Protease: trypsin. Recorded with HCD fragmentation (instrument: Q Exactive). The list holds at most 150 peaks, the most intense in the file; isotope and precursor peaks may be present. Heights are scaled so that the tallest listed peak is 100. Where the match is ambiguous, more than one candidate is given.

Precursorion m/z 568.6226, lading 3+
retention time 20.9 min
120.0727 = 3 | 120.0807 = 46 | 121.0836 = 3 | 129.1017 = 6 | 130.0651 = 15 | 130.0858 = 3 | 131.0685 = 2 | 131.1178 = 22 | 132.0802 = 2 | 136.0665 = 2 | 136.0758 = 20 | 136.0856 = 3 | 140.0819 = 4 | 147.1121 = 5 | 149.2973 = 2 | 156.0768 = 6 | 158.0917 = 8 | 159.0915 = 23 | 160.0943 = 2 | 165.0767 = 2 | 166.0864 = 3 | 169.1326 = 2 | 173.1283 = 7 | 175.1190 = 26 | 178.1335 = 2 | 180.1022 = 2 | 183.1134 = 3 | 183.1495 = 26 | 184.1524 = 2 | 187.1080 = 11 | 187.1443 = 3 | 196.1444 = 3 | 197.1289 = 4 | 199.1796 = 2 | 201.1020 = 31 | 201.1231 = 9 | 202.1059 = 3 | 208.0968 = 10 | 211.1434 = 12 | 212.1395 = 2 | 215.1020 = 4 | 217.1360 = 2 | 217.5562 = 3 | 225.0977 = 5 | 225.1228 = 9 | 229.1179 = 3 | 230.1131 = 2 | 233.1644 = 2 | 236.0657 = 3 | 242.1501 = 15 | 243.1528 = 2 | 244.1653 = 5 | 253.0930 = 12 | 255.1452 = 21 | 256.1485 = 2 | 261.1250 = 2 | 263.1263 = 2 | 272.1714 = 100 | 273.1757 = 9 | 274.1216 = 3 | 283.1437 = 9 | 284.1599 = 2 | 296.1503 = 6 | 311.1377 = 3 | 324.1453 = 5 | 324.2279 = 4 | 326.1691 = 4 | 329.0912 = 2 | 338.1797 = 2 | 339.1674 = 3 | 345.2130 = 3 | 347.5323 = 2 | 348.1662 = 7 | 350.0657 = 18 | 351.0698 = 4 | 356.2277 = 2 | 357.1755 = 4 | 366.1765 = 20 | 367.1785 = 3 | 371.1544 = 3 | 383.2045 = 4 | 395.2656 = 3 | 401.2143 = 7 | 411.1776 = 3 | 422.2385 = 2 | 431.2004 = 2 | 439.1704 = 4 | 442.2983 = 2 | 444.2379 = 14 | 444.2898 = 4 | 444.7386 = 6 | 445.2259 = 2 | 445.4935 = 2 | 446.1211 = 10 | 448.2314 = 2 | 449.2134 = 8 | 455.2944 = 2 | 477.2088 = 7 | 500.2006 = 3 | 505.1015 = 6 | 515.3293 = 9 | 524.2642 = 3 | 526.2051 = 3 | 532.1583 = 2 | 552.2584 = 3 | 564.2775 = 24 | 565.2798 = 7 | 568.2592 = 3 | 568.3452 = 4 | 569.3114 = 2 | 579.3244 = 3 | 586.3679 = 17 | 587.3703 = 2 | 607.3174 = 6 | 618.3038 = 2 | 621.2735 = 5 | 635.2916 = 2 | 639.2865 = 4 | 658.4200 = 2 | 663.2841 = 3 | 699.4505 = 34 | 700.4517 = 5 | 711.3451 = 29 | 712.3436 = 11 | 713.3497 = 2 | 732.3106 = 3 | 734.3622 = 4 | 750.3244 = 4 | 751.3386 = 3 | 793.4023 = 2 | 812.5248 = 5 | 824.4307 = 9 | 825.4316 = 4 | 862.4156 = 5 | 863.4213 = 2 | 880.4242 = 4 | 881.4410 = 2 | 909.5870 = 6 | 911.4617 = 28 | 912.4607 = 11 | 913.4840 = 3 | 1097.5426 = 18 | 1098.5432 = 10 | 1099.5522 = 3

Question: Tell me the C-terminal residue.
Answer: Arginine (R)

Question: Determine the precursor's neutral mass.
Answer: Result 1702.846 Da; calc: (m/z − 1.00728) × 3.

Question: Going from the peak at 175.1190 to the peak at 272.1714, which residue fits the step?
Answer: A residue mass of 97.0528, that of proline (P), matches the observed gap of 97.0524.

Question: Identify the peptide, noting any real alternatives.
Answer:
* LQLDHWSIFYEPR - 0.99

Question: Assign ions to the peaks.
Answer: 175.1190 y1, 272.1714 y2, 401.2143 y3, 564.2775 y4, 711.3451 y5, 824.4307 y6, 911.4617 y7, 1097.5426 y8, 242.1501 b2, 607.3174 b5, 793.4023 b6, 880.4242 b7, 158.0917 y1-NH3, 255.1452 y2-NH3, 383.2045 y3-H2O, 225.1228 b2-NH3, 862.4156 b7-H2O, 579.3244 a5, 173.1283 int(SI-CO), 183.1134 int(SI-H2O), 201.1231 int(SI), 225.0977 int(DH-CO), 229.1179 int(LD), 253.0930 int(DH), 283.1437 int(FY-CO), 296.1503 int(HW-CO), 311.1377 int(FY), 324.1453 int(HW), 357.1755 int(QLD), 366.1765 int(LDH), 411.1776 int(HWS), 439.1704 int(DHW), 524.2642 int(HWSI), 526.2051 int(DHWS), 552.2584 int(LDHW), 120.0807 imm F, 136.0758 imm Y, 159.0915 imm W, 121.0836 imm F iso1, 160.0943 imm W iso1, 243.1528 b2 iso1, 256.1485 y2-NH3 iso1, 273.1757 y2 iso1, 367.1785 int(LDH) iso1, 565.2798 y4 iso1, 712.3436 y5 iso1, 713.3497 y5 iso2, 825.4316 y6 iso1, 863.4213 b7-H2O iso1, 912.4607 y7 iso1, 1098.5432 y8 iso1, 1099.5522 y8 iso2